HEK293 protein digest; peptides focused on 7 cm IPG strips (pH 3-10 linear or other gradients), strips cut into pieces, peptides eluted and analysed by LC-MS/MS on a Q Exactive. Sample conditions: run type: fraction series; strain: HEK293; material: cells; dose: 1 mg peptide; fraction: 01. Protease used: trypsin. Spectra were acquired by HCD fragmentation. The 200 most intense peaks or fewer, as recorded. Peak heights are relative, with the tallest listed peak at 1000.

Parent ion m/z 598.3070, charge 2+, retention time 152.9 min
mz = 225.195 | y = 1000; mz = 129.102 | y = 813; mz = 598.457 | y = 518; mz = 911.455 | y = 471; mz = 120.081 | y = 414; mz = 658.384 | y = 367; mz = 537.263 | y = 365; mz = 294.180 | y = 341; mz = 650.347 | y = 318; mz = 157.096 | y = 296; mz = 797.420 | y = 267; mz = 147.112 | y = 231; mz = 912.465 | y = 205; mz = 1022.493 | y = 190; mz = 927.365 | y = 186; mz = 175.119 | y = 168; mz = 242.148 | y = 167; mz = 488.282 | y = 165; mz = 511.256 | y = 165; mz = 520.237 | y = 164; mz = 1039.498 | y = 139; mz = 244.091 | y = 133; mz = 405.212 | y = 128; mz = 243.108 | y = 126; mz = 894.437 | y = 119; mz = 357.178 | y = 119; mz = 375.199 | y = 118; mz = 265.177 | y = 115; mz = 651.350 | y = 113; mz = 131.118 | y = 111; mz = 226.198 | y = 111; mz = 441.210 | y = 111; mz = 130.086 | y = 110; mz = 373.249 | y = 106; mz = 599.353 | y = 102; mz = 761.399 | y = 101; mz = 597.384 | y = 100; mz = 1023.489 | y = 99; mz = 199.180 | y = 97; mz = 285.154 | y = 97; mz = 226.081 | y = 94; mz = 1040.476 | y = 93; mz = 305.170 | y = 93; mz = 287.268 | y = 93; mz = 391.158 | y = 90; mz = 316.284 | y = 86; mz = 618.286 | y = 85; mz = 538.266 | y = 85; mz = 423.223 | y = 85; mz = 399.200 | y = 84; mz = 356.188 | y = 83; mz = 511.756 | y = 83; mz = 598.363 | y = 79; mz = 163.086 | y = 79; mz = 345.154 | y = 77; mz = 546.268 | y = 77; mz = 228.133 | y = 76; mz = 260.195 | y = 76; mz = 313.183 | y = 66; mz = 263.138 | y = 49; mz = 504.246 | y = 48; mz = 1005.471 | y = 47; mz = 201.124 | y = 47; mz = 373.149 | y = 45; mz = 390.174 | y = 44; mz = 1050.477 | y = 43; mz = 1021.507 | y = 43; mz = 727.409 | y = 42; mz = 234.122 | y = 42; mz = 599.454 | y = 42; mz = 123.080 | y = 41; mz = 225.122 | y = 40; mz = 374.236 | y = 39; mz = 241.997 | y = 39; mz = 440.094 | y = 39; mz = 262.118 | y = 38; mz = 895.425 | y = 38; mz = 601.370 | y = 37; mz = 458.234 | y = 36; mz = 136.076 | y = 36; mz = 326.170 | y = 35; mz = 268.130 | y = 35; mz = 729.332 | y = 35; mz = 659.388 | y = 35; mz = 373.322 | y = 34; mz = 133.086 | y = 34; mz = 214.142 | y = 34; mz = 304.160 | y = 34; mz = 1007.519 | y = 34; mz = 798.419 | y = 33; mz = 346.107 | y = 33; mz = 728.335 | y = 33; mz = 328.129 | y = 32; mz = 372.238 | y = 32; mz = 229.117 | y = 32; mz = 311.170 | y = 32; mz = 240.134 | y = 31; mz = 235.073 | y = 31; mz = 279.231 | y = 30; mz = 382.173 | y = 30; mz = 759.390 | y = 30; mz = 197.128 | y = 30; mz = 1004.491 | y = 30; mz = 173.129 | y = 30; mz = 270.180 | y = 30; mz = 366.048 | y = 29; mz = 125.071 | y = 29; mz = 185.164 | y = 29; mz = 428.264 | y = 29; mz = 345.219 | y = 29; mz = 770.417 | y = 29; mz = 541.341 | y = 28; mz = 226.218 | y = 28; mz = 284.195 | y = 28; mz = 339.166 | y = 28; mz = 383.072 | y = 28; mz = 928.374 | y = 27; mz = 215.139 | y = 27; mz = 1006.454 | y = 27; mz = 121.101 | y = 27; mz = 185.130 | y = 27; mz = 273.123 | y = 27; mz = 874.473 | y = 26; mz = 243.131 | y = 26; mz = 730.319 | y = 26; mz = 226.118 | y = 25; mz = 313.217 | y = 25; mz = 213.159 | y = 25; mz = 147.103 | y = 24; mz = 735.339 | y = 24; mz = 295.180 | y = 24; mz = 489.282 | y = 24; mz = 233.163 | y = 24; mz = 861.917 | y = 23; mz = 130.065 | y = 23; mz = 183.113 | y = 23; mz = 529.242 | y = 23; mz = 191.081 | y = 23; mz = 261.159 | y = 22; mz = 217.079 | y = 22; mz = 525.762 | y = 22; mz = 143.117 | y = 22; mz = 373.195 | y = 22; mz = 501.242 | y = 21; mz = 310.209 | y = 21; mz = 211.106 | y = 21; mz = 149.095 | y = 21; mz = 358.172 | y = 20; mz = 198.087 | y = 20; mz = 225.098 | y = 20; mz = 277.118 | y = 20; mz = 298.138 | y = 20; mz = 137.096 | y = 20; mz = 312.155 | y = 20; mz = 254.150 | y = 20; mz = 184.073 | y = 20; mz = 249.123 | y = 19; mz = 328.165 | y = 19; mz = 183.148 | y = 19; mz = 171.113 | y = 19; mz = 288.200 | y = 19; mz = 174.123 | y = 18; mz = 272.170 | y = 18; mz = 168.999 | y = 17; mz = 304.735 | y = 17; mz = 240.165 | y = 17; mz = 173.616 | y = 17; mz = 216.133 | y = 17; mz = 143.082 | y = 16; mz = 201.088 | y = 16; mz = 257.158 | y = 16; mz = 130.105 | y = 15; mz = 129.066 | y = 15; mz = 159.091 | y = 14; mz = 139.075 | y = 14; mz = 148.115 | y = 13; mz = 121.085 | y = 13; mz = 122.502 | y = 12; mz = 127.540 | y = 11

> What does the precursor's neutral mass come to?
1194.599 Da, calculated as (m/z − 1.00728) × 2.

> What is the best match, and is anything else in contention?
- [Carbamyl]-IQNFLNEFK (confident)

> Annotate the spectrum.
{"120.081": "imm(F)", "121.085": "imm(F) isotope", "129.102": "a1", "130.086": "y1-NH3", "130.105": "a1 isotope", "147.112": "y1", "148.115": "y1 isotope", "157.096": "b1", "226.081": "int. NE-H2O", "228.133": "int. LN", "233.163": "int. FL-CO", "234.122": "int. NF-CO", "243.108": "int. QN", "244.091": "int. NE", "249.123": "int. EF-CO", "257.158": "a2", "261.159": "int. FL", "262.118": "int. NF", "268.130": "b2-NH3", "277.118": "int. EF", "285.154": "b2", "294.180": "y2", "295.180": "y2 isotope", "339.166": "int. LNE-H2O", "357.178": "int. LNE", "373.149": "int. NEF-H2O", "375.199": "int. NFL", "382.173": "b3-NH3", "390.174": "int. QNF", "391.158": "int. NEF", "399.200": "b3", "405.212": "y3-H2O", "423.223": "y3", "504.246": "int. FLNE", "511.256": "y8-H2O++", "511.756": "y8-H2O++ isotope", "520.237": "y4-NH3", "529.242": "b4-NH3", "537.263": "y4", "538.266": "y4 isotope", "546.268": "b4", "650.347": "y5", "651.350": "y5 isotope", "797.420": "y6", "798.419": "y6 isotope", "894.437": "y7-NH3", "911.455": "y7", "912.465": "y7 isotope", "1021.507": "y8-H2O", "1022.493": "y8-NH3", "1023.489": "y8-NH3 isotope"}

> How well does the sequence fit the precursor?
Theoretical m/z 598.3089; mass error -3.2 ppm.

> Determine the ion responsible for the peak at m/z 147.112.
m/z 147.112 is labelled y1, which refers to the last residue (K), charge 1+.